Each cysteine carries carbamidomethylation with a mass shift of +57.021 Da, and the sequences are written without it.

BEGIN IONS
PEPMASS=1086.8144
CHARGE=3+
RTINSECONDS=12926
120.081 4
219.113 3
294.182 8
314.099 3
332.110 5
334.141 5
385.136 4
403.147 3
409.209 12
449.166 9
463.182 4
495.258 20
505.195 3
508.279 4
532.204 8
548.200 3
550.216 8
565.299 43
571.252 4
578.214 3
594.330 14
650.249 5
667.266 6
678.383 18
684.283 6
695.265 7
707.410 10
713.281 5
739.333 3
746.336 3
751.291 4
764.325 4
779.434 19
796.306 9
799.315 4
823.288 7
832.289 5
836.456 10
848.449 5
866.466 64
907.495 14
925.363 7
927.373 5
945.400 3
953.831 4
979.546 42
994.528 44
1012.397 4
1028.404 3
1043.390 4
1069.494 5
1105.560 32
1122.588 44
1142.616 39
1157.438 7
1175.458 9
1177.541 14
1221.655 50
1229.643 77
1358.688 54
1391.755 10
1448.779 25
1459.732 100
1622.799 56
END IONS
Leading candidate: QKEEADDEDDDEEDFGGLVQSAEIVSFNK, highly likely, 90%
Elemental formula: C136H204N34O59; Theoretical neutral mass: 3257.4008 Da; Precursor error: +6.3 ppm; Protein: EF-1 guanine nucleotide exchange domain-containing protein (BN1205_070700, B9PQK6); Position in protein: 158-186; Precursor neutral mass: 3257.421 Da
Fragment ions: y11 = 1221.66, y10 = 1122.59, y9 = 994.53, y10-NH3 = 1105.56, y14 = 1448.78, y4 = 495.26, y5 = 594.33, y8 = 907.50, y6 = 707.41, y7 = 836.46, y13 = 1391.76, b10 = 1175.46, b10-H2O = 1157.44, b14-H2O^2+ = 823.29, b6-NH3 = 684.28, b8-H2O = 927.37, b14^2+ = 832.29, b7-NH3 = 799.32, b9-NH3 = 1043.39, imm. F = 120.08, b17-H2O^2+ = 953.83, b8 = 945.40
Probably mixed in: FADDTYTESYISTIGVDFK [z=2] - b2 = 219.11, y2 = 294.18, b3 = 334.14, y3 = 409.21, b4 = 449.17, y4 = 508.28, b5 = 550.22, y5 = 565.30, y6 = 678.38, b6 = 713.28, y7 = 779.43, y8 = 866.47, y9 = 979.55, y10 = 1142.62, y11 = 1229.64, y12 = 1358.69, y13 = 1459.73, y14 = 1622.80

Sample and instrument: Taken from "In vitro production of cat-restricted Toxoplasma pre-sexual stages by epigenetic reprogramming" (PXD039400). Species in the dataset: Homo sapiens and Toxoplasma gondii RH. Conditions of this sample: strain: RH AP2XII-1 mAID / AP2XI-2 mAID; material: infected human foreskin fibroblast cells; genotype: AP2XII-1 and AP2XI-2 conditional double knockdown (auxin-inducible degron); treatment: indole-3-acetic acid (AP2 depletion); time: 48 h; medium: DMEM with 10% fetal bovine serum. Digestion: trypsin. Data acquired on Q Exactive HF.